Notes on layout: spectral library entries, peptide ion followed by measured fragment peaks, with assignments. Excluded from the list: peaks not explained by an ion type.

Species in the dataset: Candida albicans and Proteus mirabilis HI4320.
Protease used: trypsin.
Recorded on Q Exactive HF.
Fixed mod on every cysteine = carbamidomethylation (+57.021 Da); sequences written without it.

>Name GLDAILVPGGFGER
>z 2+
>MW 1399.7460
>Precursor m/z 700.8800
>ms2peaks
  120.081, 13% F immonium
  143.118, 30% a2
  157.134, 7% int(AI-CO)
  159.076, 4% int(DA-CO)
  169.133, 5% int(VP-CO)
  171.113, 23% b2
  175.119, 23% y1
  185.129, 6% int(AI)
  187.071, 6% int(DA)
  197.128, 9% int(VP)
  212.103, 5% int(PGG)
  213.160, 5% int(LV)
  229.119, 5% int(LD)
  286.140, 47% b3
  298.211, 5% int(AIL)
  300.156, 17% int(LDA)
  329.182, 11% a4
  357.177, 43% b4
  359.175, 6% int(PGGF)
  442.265, 10% a5
  470.262, 18% b5
  719.348, 100% y7
  818.419, 29% y8
  931.500, 46% y9
  1044.576, 9% y10
Confidence: 0.99

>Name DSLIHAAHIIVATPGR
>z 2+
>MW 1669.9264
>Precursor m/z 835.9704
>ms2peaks
  175.119, 39% y1
  181.109, 24% int(HA-CO)
  203.066, 28% b2
  209.104, 69% int(HA)
  223.156, 15% int(IH-CO)
  251.150, 28% int(IH)
  280.141, 43% int(HAA)
  298.139, 100% b3-H2O
  312.166, 39% y3-NH3
  316.151, 54% b3
  322.187, 23% int(IHA)
  329.194, 51% y3
  364.235, 15% int(LIH)
  393.223, 16% int(IHAA)
  430.241, 28% y4
  501.277, 30% y5
  538.298, 29% a5
  566.294, 53% b5
  600.345, 30% y6
  609.337, 14% a6
  637.333, 48% b6
  708.368, 29% b7
  713.433, 73% y7
  826.516, 44% y8
  845.423, 28% b8
  958.508, 15% b9
  963.568, 88% y9
  1034.616, 83% y10
  1105.639, 73% y11
  1242.703, 44% y12
Confidence: 0.99